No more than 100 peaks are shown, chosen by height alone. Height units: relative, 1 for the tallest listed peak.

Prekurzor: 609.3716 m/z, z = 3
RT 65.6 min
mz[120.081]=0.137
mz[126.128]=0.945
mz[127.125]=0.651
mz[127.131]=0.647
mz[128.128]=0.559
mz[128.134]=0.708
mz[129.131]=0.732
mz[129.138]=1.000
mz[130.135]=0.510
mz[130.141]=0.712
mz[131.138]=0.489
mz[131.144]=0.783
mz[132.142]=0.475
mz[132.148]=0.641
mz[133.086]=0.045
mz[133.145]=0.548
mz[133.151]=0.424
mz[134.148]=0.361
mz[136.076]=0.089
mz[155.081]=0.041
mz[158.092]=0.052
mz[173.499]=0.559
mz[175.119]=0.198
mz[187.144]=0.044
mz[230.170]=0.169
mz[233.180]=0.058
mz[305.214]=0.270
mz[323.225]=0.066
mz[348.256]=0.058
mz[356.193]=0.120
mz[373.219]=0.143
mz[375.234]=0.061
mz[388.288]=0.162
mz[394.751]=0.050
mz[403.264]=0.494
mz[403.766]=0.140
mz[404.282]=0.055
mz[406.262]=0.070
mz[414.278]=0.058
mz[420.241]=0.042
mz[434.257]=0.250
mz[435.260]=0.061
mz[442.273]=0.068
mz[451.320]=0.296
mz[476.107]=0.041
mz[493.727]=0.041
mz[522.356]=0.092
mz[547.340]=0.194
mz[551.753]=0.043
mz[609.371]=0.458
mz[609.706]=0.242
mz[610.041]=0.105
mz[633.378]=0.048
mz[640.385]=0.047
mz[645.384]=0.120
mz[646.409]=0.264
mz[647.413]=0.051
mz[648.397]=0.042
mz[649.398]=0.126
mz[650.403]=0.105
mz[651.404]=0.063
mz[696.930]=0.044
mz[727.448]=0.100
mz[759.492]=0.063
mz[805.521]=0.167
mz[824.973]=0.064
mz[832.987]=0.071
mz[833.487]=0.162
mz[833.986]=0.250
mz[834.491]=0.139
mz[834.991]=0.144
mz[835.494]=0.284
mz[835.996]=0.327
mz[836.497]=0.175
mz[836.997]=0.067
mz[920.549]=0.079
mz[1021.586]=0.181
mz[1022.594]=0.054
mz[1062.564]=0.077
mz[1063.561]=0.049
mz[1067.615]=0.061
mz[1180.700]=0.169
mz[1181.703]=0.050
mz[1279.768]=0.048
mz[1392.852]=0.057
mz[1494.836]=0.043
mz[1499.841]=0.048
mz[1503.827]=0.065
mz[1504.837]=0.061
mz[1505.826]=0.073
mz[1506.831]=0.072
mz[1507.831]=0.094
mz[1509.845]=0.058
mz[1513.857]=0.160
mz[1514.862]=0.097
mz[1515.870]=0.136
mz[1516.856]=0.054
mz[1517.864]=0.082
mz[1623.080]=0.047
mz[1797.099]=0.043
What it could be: {"(tmtpro)-ELVLFDK(tmtpro)PTR": "50%", "(tmtpro)-EIVLFDK(tmtpro)PTR": "50%"}
Measured neutral mass: 1825.093 Da
Assignments for the first candidate:
ion	m/z
F immonium	120.081
reporter	126.128
reporter	127.125
reporter	127.131
reporter	128.128
reporter	128.134
reporter	129.131
reporter	129.138
reporter	130.135
reporter	130.141
reporter	131.138
reporter	131.144
reporter	132.142
reporter	132.148
reporter	133.145
reporter	133.151
reporter	134.148
y1-NH3	158.092
y1	175.119
whole tag	305.214
y3-NH3	356.193
y3	373.219
y4-NH3++	394.751
y4++	403.264
y4++ isotope	403.766
a1	406.262
b1	434.257
b1 isotope	435.260
b2	547.340
precursor+++	609.371
precursor+++ isotope	609.706
precursor+++ 2nd isotope	610.041
y8++	640.385
internal DK(tmtpro)P	645.384
b3	646.409
b3 isotope	647.413
y9++	696.930
b7++	727.448
b4	759.492
y4	805.521
y5	920.549
b6	1021.586
b6 isotope	1022.594
y6	1067.615
y7	1180.700
y7 isotope	1181.703
y8	1279.768
y9	1392.852

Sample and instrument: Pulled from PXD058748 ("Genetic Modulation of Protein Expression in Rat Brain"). The sample under study is from Rattus norvegicus. Conditions of this sample: material: whole brain. Cleavage enzyme: trypsin. Setup: Orbitrap Fusion, HCD.